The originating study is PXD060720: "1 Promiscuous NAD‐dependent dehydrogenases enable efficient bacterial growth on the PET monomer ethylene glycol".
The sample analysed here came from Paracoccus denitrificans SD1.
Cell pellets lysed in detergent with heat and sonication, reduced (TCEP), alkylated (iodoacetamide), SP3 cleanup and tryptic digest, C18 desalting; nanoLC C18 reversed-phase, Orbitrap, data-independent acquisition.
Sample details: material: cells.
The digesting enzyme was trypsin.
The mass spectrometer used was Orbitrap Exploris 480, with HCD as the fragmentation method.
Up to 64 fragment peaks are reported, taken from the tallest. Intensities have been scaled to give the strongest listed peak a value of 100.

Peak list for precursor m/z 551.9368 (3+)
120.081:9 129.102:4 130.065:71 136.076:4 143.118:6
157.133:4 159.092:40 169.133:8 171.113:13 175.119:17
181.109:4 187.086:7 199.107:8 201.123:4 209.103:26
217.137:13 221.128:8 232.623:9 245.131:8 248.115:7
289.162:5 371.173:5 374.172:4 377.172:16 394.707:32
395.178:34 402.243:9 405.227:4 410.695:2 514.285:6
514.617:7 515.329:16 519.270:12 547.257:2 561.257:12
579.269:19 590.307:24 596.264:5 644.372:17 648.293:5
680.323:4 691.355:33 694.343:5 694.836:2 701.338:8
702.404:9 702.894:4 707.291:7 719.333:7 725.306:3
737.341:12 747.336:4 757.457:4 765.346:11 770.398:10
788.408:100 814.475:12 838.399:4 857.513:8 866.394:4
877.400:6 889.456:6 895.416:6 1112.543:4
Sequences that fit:
1. HAWPSWTPTANMVR	high, 99%
PTMs: none
Formula: C75H108N22O19S
Theoretical neutral mass: 1652.7882 Da
Precursor error: +0.2 ppm
Matched intensity: 57%
Cleavages seen: 10 of 13
Neutral mass: 1652.789 Da
Fragment matches:
| m/z | ion |
|---|---|
| 159.092 | imm. W |
| 171.113 | internal TP-CO |
| 175.119 | y1 |
| 181.109 | a2 |
| 199.107 | internal TP |
| 209.103 | b2 |
| 371.173 | internal WPS |
| 374.172 | b6-H2O 2+ |
| 377.172 | b3-H2O |
| 394.707 | y7 2+ |
| 395.178 | b3 |
| 405.227 | y3 |
| 519.270 | y4 |
| 561.257 | b5-H2O |
| 579.269 | b5 |
| 590.307 | y5 |
| 691.355 | y6 |
| 747.336 | b6-H2O |
| 765.346 | b6 |
| 770.398 | y7-H2O |
| 788.408 | y7 |
| 838.399 | a7 |
| 866.394 | b7 |
| 889.456 | y8 |